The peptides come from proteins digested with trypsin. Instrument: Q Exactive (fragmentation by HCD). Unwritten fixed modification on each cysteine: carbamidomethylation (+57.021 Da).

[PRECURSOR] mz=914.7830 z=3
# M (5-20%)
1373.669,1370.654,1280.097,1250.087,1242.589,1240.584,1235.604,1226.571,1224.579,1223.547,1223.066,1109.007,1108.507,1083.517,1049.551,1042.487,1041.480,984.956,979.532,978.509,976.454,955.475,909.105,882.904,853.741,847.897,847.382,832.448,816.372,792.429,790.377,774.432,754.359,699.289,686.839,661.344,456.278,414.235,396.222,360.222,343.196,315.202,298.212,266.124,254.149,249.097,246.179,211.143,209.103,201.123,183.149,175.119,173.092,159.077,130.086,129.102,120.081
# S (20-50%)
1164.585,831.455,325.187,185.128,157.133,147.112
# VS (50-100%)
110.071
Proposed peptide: ALISAAHQYESAQHADAFGITAENVK (confidence 0.99)
PTMs: none
Molecular formula: C120H184N34O40
Explained intensity: 75%
Backbone bonds with an ion: 18 of 25
Stretches of unproven order: A1-L2, S4-A5, H7-Q8, E10-A12, T21-E23
Peak assignments: imm. H at 110.07; imm. F at 120.08; y1-H2O at 129.10; y1-NH3 at 130.09; y1 at 147.11; a2 at 157.13; internal SA at 159.08; internal TA at 173.09; b2 at 185.13; internal IS at 201.12; internal AH at 209.10; y2 at 246.18; internal HQ at 266.12; b3 at 298.21; y3-NH3 at 343.20; y3 at 360.22; b5 at 456.28; y6 at 661.34; y13^2+ at 686.84; b14^2+ at 754.36; y7 at 774.43; b8 at 792.43; y8 at 831.46; b16^2+ at 847.38; b17^2+ at 882.90; prec-NH3^3+ at 909.11; b9 at 955.48; b19-NH3^2+ at 976.45; y9 at 978.51; b19^2+ at 984.96; b20^2+ at 1041.48; y10 at 1049.55; b21-NH3^2+ at 1083.52; y20^2+ at 1108.51; y11 at 1164.59; y23^2+ at 1223.07; b12-H2O at 1224.58; y12 at 1235.60; b24-NH3^2+ at 1240.58; b12 at 1242.59; b13 at 1370.65